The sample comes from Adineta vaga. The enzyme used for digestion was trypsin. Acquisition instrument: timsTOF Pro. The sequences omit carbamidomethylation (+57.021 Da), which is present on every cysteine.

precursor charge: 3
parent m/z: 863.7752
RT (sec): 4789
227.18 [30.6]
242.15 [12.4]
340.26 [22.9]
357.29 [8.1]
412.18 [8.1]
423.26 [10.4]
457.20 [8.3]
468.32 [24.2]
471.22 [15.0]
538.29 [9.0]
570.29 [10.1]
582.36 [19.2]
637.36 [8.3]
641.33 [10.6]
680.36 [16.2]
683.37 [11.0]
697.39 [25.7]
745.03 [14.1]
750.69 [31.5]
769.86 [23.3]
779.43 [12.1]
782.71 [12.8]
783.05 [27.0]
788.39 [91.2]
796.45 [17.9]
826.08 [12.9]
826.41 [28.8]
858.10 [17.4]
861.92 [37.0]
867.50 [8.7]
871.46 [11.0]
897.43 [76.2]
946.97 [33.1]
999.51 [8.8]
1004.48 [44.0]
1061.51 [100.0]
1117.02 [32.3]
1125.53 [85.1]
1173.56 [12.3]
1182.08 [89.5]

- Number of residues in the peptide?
  23 residues in total.

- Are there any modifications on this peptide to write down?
  No, nothing to report.

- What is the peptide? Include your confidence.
  LIIQNDVAALCNAGHQSFVDYLK
Confidence: 0.99

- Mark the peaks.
  227.18 -> b2; 242.15 -> int. IQ; 340.26 -> b3; 423.26 -> y3; 457.20 -> int. QNDV; 468.32 -> b4; 471.22 -> int. IQND; 538.29 -> y4; 582.36 -> b5; 637.36 -> y5; 680.36 -> b6-NH3; 697.39 -> b6; 750.69 -> y20³⁺; 769.86 -> y13²⁺; 779.43 -> b7-NH3; 788.39 -> y21³⁺; 826.08 -> y22³⁺; 858.10 -> precursor-NH3³⁺; 861.92 -> y15²⁺; 867.50 -> b8; 871.46 -> y7; 897.43 -> y16²⁺; 946.97 -> y17²⁺; 999.51 -> y8; 1004.48 -> y18²⁺; 1061.51 -> y19²⁺; 1117.02 -> y20-NH3²⁺; 1125.53 -> y20²⁺; 1173.56 -> y21-NH3²⁺; 1182.08 -> y21²⁺